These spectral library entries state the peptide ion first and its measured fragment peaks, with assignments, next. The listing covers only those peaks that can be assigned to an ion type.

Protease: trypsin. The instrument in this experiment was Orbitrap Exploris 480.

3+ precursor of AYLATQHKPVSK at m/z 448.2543
110.071 [26] Imm-H, 129.102 [100] y1-H2O, 130.086 [15] y1-NH3, 136.076 [42] Imm-Y, 147.113 [22] y1,
207.113 [33] a2, 216.134 [4] y2-H2O, 234.145 [5] y2, 235.107 [6] b2, 430.267 [13] y4,
462.766 [9] y8++, 489.279 [6] y9-H2O++, 558.360 [6] y5, 695.417 [11] y6, 924.523 [4] y8,
995.565 [28] y9, 1090.637 [8] y10-H2O, 1108.646 [28] y10, 1271.705 [5] y11
Certainty: confident